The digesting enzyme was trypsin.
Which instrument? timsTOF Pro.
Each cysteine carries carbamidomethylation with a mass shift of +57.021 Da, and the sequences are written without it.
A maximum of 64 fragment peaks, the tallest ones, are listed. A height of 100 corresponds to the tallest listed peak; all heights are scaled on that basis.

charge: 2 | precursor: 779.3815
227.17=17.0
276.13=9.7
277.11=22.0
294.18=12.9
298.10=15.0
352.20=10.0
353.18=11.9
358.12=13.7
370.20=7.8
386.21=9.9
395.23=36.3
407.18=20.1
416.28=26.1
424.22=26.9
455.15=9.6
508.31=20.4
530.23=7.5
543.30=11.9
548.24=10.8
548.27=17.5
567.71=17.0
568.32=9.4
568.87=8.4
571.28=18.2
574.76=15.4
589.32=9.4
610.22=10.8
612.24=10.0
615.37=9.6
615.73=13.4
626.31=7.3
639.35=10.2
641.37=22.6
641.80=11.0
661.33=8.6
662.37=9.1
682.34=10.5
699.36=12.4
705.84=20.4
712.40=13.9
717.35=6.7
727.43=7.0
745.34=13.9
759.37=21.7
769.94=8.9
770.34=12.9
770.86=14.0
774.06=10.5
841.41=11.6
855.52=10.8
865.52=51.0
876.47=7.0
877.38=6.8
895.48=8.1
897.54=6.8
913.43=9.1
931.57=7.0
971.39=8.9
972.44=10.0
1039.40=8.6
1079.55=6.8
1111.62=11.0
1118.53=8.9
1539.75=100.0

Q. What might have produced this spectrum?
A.
1. QLQAFESDMLTFK | 0.99

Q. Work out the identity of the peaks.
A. y2 (294.18) | y3 (395.23) | y4 (508.31) | y5 (639.35) | y7 (841.41) | b3 (370.20) | b6 (717.35) | b3-H2O (352.20) | b3-NH3 (353.18) | b4-NH3 (424.22) | b5-NH3 (571.28) | precursor-NH3++ (770.86)